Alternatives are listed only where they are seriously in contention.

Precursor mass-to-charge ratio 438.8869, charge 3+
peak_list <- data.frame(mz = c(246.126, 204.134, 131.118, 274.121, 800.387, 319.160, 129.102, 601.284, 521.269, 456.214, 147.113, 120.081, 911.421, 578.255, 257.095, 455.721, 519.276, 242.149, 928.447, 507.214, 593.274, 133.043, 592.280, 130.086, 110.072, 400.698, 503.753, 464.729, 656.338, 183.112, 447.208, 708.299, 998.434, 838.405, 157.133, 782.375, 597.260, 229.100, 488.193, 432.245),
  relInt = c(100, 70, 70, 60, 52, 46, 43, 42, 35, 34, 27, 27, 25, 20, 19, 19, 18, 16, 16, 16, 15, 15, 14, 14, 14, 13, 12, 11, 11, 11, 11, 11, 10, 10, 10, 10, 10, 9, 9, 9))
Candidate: IC[+57.0215]LQGSHSIN[+0.9840]GK
Confidence: 99%
Alternative assignments: -
Modifications: carbamidomethylation on C2 and deamidation on N10 | Matched intensity: 73% | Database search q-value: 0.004 | Protein: RRM domain-containing protein (NEZAVI_LOCUS13543, A0A9P0HP84) | Species: Nezara viridula | Residues whose order the peaks leave open: G5-S6
Fragment annotation: 246.126 (a2), 204.134 (y2), 274.121 (b2), 800.387 (y8), 319.160 (y3), 129.102 (y1-H2O), 601.284 (y11++), 521.269 (y10++), 456.214 (y9-NH3++), 147.113 (y1), 911.421 (y9-NH3), 455.721 (y9-H2O++), 519.276 (y5), 242.149 (int LQ), 928.447 (y9), 133.043 (imm(C(cam))), 592.280 (y11-H2O++), 130.086 (y1-NH3), 110.072 (imm(H)), 400.698 (y8++), 464.729 (y9++), 656.338 (y6), 782.375 (y8-H2O), 432.245 (y4)

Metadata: Organism(s): Nezara viridula. Experimental condition: material: salivary glands; sex and stage: mature female; extract: soluble protein extract, trypsin digest. The protease here was trypsin. Data acquired on Q Exactive Plus.